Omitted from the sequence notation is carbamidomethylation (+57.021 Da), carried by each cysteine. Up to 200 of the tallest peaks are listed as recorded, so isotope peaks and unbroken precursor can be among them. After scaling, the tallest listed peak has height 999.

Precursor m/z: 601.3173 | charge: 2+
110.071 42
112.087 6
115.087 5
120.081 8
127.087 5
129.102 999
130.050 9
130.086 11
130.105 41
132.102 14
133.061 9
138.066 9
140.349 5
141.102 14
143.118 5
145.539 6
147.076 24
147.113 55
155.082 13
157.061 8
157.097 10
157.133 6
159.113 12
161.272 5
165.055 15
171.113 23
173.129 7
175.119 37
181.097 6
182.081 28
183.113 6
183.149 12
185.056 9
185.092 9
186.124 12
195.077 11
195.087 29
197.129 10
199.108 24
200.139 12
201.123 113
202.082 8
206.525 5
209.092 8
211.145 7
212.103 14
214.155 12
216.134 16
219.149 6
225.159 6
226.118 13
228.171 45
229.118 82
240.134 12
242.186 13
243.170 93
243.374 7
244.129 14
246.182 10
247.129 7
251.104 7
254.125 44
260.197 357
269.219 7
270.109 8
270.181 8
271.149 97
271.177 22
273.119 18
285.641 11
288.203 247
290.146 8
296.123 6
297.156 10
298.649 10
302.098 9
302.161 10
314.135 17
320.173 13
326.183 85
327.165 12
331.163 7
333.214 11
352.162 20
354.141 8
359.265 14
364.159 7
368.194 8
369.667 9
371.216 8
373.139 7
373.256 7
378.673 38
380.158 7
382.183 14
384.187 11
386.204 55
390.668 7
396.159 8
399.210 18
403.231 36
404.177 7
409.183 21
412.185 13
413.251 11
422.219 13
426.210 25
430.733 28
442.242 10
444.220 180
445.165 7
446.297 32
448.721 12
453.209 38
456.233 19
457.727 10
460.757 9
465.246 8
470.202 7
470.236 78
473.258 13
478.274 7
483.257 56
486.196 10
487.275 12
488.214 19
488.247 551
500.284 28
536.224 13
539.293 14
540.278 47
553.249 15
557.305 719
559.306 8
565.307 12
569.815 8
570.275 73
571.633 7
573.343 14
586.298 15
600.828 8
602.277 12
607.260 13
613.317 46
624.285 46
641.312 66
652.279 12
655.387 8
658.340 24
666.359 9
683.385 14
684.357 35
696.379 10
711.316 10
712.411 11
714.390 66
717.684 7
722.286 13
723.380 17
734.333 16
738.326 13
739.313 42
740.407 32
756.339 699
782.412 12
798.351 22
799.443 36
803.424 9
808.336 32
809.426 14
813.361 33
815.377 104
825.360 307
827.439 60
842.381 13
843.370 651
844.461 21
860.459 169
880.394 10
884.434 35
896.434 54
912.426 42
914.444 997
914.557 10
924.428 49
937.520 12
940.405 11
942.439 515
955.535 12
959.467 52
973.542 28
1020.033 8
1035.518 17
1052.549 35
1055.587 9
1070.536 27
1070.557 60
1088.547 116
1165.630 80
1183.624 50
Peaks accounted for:
ion	m/z
y1	132.102
y2	260.197
y3	359.265
y4	446.297
y8	803.424
b2	271.149
b3	399.210
b4	456.233
b5	570.275
b5^2	285.641
b6	641.312
b7	756.339
b7^2	378.673
b8	843.370
b9	942.439
b10	1070.536
y2-H2O	242.186
y2-NH3	243.170
y10-NH3	1070.557
b2-NH3	254.125
b3-NH3	382.183
b5-NH3	553.249
b6-NH3	624.285
b7-H2O	738.326
b7-NH3	739.313
b7-H2O^2	369.667
b8-H2O	825.360
b9-H2O	924.428
a3	371.216
a6	613.317
a8	815.377
a9	914.444
VK internal	228.171
imm. R-NH3	112.087
Potential peptides: {"NRQGNADSVKL": 0.99}
Calculated monoisotopic mass: 1200.6211 Da | Matched intensity: 43% | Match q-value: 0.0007 | From protein: G-patch domain-containing protein (CELE_T23G7.3, Q22705) | Taxon: Caenorhabditis elegans | Precursor neutral mass: 1200.620 Da | Residues the ladder does not order: N1-R2

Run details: The sample derives from Caenorhabditis elegans. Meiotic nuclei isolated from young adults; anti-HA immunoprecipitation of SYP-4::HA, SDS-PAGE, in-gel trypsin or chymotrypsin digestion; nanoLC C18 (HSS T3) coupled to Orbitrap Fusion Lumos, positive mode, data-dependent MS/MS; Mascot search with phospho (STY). The protein sample was treated with chymotrypsin for digestion.